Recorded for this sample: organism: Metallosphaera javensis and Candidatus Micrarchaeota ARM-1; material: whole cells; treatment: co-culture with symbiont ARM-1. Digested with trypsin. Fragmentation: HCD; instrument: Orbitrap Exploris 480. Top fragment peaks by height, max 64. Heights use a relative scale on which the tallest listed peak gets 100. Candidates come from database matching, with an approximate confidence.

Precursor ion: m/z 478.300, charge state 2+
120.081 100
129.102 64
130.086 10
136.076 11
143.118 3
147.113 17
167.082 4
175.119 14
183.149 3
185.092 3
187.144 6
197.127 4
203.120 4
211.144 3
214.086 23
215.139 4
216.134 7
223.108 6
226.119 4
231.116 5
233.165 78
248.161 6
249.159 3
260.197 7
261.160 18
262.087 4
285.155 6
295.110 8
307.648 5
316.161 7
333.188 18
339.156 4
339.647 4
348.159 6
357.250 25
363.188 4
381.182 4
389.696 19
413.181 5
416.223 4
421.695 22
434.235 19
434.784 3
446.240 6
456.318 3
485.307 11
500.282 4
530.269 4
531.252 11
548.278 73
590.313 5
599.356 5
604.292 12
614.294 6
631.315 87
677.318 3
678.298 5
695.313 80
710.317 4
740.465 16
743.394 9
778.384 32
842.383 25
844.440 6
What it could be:
#1 SKGNIVPLK [90%]
PTMs: none
Calculated monoisotopic mass: 954.5862 Da
Share of listed intensity explained: 16%
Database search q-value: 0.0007
Residues the ladder does not order: G3-I5
What each peak is:
120.081 100 ?
129.102 64 y1-H2O
130.086 10 y1-NH3
136.076 11 ?
143.118 3 ?
147.113 17 y1
167.082 4 ?
175.119 14 ?
183.149 3 ?
185.092 3 ?
187.144 6 ?
197.127 4 ?
203.120 4 ?
211.144 3 ?
214.086 23 ?
215.139 4 ?
216.134 7 b2
223.108 6 ?
226.119 4 ?
231.116 5 ?
233.165 78 ?
248.161 6 ?
249.159 3 ?
260.197 7 y2
261.160 18 ?
262.087 4 ?
285.155 6 ?
295.110 8 ?
307.648 5 ?
316.161 7 ?
333.188 18 ?
339.156 4 ?
339.647 4 ?
348.159 6 ?
357.250 25 y3
363.188 4 ?
381.182 4 ?
389.696 19 ?
413.181 5 ?
416.223 4 ?
421.695 22 ?
434.235 19 ?
434.784 3 y8(2+)
446.240 6 ?
456.318 3 y4
485.307 11 ?
500.282 4 b5
530.269 4 ?
531.252 11 ?
548.278 73 ?
590.313 5 ?
599.356 5 b6
604.292 12 ?
614.294 6 ?
631.315 87 ?
677.318 3 ?
678.298 5 ?
695.313 80 ?
710.317 4 ?
740.465 16 y7
743.394 9 ?
778.384 32 ?
842.383 25 ?
844.440 6 ?